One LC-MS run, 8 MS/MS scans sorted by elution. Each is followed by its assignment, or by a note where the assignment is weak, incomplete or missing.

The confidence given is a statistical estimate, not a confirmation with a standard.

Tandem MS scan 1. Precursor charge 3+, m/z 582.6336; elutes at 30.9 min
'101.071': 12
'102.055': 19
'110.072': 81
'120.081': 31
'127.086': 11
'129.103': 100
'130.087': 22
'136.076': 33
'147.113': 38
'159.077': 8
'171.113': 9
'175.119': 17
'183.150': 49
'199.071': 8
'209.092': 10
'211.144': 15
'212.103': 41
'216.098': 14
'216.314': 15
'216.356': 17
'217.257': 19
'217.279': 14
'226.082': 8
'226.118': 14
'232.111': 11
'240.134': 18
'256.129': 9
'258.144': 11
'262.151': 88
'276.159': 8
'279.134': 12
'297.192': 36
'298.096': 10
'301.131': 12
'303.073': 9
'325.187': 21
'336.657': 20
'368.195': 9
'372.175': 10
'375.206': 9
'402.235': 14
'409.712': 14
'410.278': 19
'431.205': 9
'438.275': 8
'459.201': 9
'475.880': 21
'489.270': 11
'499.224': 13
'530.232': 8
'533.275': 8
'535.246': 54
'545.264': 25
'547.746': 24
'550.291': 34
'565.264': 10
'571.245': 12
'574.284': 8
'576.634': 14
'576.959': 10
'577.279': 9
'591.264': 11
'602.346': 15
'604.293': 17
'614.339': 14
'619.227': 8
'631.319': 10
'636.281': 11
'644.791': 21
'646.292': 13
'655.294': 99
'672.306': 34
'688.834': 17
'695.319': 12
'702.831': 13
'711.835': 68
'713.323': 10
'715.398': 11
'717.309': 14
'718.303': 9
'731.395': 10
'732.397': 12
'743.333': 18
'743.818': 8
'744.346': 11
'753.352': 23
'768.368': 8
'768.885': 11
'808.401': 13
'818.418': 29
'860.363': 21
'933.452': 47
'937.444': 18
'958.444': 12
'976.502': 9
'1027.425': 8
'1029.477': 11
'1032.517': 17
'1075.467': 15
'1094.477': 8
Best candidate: ENFQKPGNVKN(+0.98)SPGTK
Reliability: highly likely, 90%
Chemical formula: C75H120N22O26; Calculated monoisotopic mass: 1744.8744 Da; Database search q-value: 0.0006; Protein: MICOS complex subunit MIC26 (APOO, Q9BUR5)
Fragment annotation:
y1-H2O 129.10
y1 147.11
y11^2 550.29
Imm-F 120.08
y1-NH3 130.09
a1 102.06
y6 604.29
precursor-H2O^3 576.63
a2 216.10
y12^2 614.34
y4 402.24
y7 732.40
Imm-Q 101.07
y5 489.27
precursor-NH3^3 576.96
b2-H2O 226.08

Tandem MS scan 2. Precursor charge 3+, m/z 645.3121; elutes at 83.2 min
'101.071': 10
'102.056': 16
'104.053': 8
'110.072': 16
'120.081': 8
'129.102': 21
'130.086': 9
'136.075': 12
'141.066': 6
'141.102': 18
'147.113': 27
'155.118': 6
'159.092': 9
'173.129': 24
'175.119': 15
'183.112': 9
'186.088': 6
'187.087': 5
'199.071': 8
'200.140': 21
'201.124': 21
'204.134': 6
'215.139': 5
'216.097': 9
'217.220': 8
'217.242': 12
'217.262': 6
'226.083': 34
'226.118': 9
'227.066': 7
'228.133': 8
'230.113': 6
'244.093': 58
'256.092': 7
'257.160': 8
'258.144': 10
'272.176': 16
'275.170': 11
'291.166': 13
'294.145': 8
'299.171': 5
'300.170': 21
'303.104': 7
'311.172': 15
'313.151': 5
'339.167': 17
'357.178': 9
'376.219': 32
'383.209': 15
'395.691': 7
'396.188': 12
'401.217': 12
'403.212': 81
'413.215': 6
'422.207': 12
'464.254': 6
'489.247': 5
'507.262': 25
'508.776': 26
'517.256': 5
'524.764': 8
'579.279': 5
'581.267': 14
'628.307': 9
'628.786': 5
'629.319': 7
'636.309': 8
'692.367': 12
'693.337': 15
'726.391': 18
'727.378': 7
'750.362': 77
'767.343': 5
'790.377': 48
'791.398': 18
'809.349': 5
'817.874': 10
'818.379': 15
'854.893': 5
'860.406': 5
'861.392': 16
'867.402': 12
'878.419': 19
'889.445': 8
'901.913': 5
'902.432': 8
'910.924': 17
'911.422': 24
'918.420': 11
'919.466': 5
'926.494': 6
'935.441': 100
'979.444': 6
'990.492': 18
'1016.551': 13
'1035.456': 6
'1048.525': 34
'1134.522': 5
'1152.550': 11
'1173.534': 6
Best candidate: ISVTNEHSESTLN(+0.98)VMSGK
Reliability: more likely than not, 80%
Lower-ranked matches: ISVTN(+0.98)EHSESTLNVMSGK - less likely, 5%
Protein: Phosphatidylinositol 4-kinase alpha (PI4KA, P42356)
Fragment annotation (best match):
y1 147.11
y17^2 isotope 911.42
a2 173.13
y1-H2O 129.10
b2 201.12
y17^2 910.92
Imm-H 110.07
Imm-E 102.06
y15^2 isotope 818.38
y3 291.17
y16^2 867.40
y4 422.21
y15^2 817.87
y1-NH3 130.09
b2-H2O 183.11
Imm-M 104.05
y6 636.31
b9-H2O 979.44
y2 204.13
y15-NH3^2 809.35
y14^2 767.34
y17-H2O^2 901.91
y9-H2O 919.47

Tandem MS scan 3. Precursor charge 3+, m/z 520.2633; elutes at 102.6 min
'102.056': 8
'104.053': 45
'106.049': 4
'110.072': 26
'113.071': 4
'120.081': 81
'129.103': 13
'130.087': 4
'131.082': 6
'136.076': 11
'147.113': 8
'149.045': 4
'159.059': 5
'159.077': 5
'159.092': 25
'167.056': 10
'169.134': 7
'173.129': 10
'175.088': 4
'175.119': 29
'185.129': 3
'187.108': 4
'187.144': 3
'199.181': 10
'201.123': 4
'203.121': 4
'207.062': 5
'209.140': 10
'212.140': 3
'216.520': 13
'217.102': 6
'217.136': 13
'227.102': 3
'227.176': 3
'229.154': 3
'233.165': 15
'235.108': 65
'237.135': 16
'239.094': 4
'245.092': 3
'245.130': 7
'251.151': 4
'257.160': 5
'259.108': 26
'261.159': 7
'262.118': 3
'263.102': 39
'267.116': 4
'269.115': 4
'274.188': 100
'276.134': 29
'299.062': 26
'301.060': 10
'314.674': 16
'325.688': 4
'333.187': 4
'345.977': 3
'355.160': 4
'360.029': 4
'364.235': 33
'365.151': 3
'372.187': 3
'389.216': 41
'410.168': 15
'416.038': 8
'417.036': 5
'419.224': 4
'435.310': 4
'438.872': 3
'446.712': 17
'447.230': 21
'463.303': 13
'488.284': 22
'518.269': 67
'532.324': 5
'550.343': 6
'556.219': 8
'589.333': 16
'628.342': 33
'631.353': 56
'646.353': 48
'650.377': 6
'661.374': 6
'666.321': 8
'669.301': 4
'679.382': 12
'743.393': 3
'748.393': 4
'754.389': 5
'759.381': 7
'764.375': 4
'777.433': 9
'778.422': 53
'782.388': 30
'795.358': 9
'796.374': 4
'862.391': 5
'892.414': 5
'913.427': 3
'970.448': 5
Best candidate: LLHVSECMGTVDVR
Reliability: almost certain, 99%
Chemical formula: C65H111N19O21S2; Calculated monoisotopic mass: 1557.7643 Da; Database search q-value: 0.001; Protein: Sodium/calcium exchanger 2 (SLC8A2, Q9UPR5)
Fragment annotation:
y2 274.19
y6 646.35
Imm-M 104.05
y3 389.22
b3 364.24
y6-H2O 628.34
b7 782.39
y1 175.12
Imm-H 110.07
y4 488.28
y5 589.33
y6-H2O^2 314.67
b4 463.30
b6 679.38
a2 199.18
Imm-E 102.06
y7-H2O 759.38
b6-H2O 661.37
a7 754.39
b5-H2O 532.32
y8-H2O 862.39
b9 970.45
y2-NH3 257.16
b7-H2O 764.38
a4 435.31
b2 227.18
y3-NH3 372.19
b8 913.43

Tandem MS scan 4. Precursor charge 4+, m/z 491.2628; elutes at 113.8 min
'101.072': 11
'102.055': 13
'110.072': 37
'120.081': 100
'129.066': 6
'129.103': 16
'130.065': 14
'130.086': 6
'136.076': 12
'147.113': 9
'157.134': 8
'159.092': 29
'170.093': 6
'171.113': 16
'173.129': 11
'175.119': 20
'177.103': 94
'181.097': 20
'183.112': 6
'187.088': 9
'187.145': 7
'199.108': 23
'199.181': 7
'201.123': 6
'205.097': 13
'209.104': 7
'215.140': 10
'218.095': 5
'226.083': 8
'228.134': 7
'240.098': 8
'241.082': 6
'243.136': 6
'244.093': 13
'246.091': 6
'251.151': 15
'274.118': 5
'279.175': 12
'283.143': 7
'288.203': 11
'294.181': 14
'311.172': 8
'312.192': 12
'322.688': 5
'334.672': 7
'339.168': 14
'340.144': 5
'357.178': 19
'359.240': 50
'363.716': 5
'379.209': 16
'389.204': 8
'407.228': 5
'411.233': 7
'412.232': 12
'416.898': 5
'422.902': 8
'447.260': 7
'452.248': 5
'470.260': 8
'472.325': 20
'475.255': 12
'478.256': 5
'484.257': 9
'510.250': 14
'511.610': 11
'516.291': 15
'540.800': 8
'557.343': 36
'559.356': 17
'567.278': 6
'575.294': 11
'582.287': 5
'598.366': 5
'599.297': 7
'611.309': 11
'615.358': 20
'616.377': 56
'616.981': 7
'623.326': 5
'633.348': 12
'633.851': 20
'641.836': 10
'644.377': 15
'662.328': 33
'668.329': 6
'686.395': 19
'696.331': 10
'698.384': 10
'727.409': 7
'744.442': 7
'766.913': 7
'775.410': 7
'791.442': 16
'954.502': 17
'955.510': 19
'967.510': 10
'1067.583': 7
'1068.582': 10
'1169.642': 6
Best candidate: INMAHLCVIGSHAVNGVAR
Reliability: almost certain, 99%
Chemical formula: C83H140N28O23S2; Calculated monoisotopic mass: 1961.0088 Da; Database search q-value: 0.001; Protein: Glycogen phosphorylase, brain form (PYGB, P11216)
Fragment annotation:
Imm-H 110.07
y1 175.12
y6 615.36
y7 686.40
y5 516.29
y8^2 412.23
y10-H2O^2 475.26
y15^3 511.61
y14^2 698.38
y10 967.51
y13^2 641.84
y10^2 484.26
y11^2 540.80
b2 228.13
y15^2 766.91
y18^3 616.98
b5 567.28

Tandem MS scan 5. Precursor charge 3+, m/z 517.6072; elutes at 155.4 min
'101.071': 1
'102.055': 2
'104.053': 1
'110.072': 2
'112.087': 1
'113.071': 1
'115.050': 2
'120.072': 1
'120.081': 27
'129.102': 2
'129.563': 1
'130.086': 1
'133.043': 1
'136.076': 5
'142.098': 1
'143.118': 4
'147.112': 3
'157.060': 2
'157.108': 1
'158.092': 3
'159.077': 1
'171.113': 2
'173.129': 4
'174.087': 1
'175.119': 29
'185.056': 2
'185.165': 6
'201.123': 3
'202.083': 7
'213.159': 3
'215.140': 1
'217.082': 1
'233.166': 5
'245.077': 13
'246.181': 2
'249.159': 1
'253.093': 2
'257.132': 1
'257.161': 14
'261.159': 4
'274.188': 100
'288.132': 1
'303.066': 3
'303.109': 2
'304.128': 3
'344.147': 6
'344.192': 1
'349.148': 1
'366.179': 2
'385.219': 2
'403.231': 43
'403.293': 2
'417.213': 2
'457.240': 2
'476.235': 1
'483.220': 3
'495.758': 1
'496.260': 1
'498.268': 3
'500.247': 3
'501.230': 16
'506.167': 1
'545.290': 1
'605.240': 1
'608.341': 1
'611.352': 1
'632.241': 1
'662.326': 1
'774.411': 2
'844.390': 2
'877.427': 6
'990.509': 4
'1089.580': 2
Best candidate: SNFLVLCYLHDVK
Reliability: almost certain, 99%
Chemical formula: C72H111N17O19S; Calculated monoisotopic mass: 1549.7963 Da; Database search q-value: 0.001; Protein: Prolyl endopeptidase (PREP, P48147)
Fragment annotation:
Imm-F 120.08
b2 202.08
y7 877.43
Imm-Y 136.08
y8 990.51
y4 498.27
y1 147.11
y1-H2O 129.10
b2-NH3 185.06
y2 246.18
Imm-H 110.07
y9 1089.58
y6 774.41
b3 349.15
y5 611.35
y1-NH3 130.09
a2 174.09
y9^2 545.29
y8^2 isotope 496.26
y8^2 495.76

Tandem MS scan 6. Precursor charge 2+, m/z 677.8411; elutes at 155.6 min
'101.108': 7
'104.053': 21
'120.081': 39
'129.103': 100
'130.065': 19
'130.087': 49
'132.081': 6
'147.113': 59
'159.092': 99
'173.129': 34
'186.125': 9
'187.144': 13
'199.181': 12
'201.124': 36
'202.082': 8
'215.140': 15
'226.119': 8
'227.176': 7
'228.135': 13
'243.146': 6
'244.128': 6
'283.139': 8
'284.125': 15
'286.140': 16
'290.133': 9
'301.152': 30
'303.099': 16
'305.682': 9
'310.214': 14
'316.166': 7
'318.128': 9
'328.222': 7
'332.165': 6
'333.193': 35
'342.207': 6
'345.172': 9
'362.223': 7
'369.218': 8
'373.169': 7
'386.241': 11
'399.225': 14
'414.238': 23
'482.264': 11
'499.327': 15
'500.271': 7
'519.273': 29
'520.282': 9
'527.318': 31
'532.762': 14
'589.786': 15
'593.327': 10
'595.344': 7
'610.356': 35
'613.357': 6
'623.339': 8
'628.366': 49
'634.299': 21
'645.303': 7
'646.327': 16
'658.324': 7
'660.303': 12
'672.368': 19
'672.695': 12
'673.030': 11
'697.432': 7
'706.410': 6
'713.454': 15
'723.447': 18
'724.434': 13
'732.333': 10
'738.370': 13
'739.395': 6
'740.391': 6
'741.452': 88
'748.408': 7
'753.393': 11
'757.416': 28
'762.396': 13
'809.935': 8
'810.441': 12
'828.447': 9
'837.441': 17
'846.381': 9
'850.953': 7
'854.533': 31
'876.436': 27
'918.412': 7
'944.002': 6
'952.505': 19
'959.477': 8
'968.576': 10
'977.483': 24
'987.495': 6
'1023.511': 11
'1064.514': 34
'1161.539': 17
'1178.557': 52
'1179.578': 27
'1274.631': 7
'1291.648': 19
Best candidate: SLMWVN(+0.98)KESFL
Reliability: about even, 60%
Fragment annotation:
Imm-W 159.09
Imm-F 120.08
b2 201.12
a2 173.13
Imm-M 104.05
y7 837.44
y6 738.37
y8 1023.51
b6 732.33
y5 623.34
Imm-K 101.11
b3 332.17

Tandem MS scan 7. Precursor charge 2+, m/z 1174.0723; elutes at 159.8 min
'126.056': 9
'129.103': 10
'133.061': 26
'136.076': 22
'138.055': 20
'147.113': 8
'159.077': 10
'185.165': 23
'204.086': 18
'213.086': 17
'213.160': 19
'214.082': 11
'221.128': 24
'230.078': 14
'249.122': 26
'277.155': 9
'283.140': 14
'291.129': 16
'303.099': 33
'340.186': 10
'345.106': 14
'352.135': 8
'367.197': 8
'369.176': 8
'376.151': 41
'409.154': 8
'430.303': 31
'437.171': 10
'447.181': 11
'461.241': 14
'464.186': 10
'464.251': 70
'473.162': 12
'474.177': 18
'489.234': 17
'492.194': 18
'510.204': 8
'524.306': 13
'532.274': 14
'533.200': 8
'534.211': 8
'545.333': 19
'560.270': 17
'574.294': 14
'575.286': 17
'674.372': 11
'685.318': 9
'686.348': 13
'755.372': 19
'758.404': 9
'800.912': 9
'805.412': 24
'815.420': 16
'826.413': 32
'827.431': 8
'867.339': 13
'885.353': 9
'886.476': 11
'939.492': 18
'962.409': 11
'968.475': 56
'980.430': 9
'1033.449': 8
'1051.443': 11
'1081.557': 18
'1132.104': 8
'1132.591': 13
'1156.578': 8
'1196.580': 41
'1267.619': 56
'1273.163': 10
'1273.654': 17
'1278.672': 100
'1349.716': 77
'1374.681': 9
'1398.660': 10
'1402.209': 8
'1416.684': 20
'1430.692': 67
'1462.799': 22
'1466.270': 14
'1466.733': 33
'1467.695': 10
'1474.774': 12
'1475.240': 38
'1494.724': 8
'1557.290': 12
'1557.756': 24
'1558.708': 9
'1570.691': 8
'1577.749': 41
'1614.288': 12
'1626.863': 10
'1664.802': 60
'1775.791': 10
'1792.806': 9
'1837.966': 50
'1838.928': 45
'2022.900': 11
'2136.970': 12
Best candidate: TFCGTPDYIAPEIIAYQPYGK
Reliability: almost certain, 99%
Chemical formula: C110H159N23O32S; Calculated monoisotopic mass: 2346.1242 Da; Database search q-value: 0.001
Fragment annotation:
y11 1278.67
y12 1349.72
y4 464.25
y16 1837.97
int PDY 376.15
y7 826.41
b2 249.12
a2 221.13
y13 1462.80
Imm-Y 136.08
y6 755.37
y8 939.49
b5-H2O 492.19
int PDYIA 560.27
int PDYI 489.23
y5-NH3 575.29
int PEIIA 524.31
b8-H2O 867.34
b10-H2O 1051.44
int PEI 340.19
y1-H2O 129.10
b9-H2O 980.43
b8 885.35
b5 510.20
b4 409.15
b3 352.14
y1 147.11
y3 367.20

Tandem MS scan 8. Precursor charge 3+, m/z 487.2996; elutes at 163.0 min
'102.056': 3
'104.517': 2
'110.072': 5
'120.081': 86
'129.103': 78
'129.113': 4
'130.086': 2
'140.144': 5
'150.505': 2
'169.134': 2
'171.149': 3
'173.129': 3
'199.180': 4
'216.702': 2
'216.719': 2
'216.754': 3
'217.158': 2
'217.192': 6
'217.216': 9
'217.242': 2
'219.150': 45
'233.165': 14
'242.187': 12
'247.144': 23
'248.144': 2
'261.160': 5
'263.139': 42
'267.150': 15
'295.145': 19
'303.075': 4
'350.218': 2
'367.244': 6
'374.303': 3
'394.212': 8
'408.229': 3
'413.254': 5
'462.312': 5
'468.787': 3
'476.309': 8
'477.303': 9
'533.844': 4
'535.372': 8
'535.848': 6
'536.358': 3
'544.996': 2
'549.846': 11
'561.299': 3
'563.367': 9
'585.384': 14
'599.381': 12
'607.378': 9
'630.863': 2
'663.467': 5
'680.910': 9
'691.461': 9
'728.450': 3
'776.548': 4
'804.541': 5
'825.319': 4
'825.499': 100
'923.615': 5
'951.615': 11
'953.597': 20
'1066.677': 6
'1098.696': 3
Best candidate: VFFLKPLRPVPF
Reliability: almost certain, 99%
Chemical formula: C76H114N16O13; Calculated monoisotopic mass: 1458.8751 Da; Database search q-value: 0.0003; Protein: Hyaluronan and proteoglycan link protein 4 (HAPLN4, Q86UW8); Cleavage: one end was not made by the enzyme
Fragment annotation:
y7 825.50
Imm-F 120.08
a2 219.15
y2 263.14
b2 247.14
y8 953.60
int FF 295.15
int FF-CO 267.15
int FL-CO 233.17
int LK 242.19
b10^2 599.38
b9^2 549.85
y10^2 607.38
y11^2 680.91
int PLRPV 563.37
y8^2 477.30
b3 394.21
int PLR 367.24
y9 1066.68
int FL 261.16
y7^2 413.25
Imm-R 129.11
y9^2 533.84
y6 728.45
y8-NH3^2 468.79
int FFL 408.23
b9 1098.70

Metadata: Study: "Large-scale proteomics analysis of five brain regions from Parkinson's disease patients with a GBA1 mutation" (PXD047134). The sample originates from Homo sapiens. Non-targeted proteomics of post-mortem brain tissue from Parkinson's disease patients with a GBA1 mutation, idiopathic Parkinson's disease patients and matched controls. The study asks how protein levels and pathways differ between these groups across five brain regions. The protein sample was treated with trypsin for digestion. Which instrument and fragmentation? Q Exactive HF and HCD.